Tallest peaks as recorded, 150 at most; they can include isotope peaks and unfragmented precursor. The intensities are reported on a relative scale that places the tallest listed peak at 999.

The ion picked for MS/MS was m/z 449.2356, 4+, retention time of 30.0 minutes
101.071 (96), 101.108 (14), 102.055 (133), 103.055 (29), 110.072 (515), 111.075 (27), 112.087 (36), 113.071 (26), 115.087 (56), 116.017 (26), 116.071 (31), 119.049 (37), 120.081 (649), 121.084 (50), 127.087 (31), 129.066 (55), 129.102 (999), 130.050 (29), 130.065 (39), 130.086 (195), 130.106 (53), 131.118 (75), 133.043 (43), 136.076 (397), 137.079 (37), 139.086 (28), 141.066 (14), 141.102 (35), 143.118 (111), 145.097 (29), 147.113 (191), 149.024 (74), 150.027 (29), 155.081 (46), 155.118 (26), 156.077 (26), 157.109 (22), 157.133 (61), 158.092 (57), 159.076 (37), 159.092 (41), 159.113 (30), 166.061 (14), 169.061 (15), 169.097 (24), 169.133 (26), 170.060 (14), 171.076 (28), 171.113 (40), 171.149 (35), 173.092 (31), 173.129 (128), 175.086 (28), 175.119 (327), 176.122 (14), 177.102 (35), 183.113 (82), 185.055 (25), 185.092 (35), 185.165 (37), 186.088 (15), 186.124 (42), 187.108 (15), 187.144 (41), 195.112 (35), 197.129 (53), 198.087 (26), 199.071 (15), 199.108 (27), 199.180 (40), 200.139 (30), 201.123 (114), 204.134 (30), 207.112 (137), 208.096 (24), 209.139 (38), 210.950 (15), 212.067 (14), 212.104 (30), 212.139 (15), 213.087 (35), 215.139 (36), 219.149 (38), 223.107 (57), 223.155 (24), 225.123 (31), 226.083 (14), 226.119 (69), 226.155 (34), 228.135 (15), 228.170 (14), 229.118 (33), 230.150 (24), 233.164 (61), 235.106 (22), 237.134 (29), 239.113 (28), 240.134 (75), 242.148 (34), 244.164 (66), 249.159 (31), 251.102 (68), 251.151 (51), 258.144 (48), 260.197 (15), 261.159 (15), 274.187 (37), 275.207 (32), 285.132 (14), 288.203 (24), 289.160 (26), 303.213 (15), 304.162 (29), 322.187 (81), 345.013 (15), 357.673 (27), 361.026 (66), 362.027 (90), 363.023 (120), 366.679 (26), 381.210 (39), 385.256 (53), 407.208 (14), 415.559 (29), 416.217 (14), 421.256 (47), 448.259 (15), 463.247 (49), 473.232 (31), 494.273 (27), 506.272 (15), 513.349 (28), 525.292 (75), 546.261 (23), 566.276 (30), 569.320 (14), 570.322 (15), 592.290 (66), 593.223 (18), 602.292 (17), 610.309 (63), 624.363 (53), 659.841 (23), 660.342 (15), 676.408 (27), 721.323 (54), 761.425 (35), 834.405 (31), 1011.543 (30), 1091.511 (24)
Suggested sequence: LQSFVKEQLEEC[Carbamidomethyl]RK
ID confidence: 99%
Modifications: carbamidomethylation on C12
Calculated monoisotopic mass: 1792.9142 Da
Mass error: -0.5 ppm
Explained intensity: 33%
Bonds covered: 10 of 13
Protein: Exocyst complex component 5 (EXOC5, O00471)
Protein positions: 284-297
Order taken from the database: L1-Q2, S3-F4, E7-Q8
Fragment matches:
- y(1), 147.113
- y(2), 303.213
- y(3), 463.247
- y(4), 592.290
- y(5), 721.323
- y(6), 834.405
- y(8), 1091.511
- y(8)++, 546.261
- y(9)++, 610.309
- y(9)+++, 407.208
- y(10)++, 659.841
- b(2), 242.148
- y(1)-H2O, 129.102
- y(1)-NH3, 130.086
- y(7)-NH3++, 473.232
- b(2)-NH3, 225.123
- imm(Q), 101.071
- imm(K), 101.108
- imm(E), 102.055
- imm(R-NH3), 112.087
- imm(F), 120.081
- imm(C(cam)), 133.043
- imm(F) 13C, 121.084
- y(10)++ 13C, 660.342

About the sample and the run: Source organism: Homo sapiens. Experimental condition: material: primary fibroblasts; treatment: untreated control; extract: cytoplasmic fraction; method: LC-MS/MS data-dependent, Q Exactive, label-free. Proteins were proteolysed with trypsin. The experiment used HCD for fragmentation.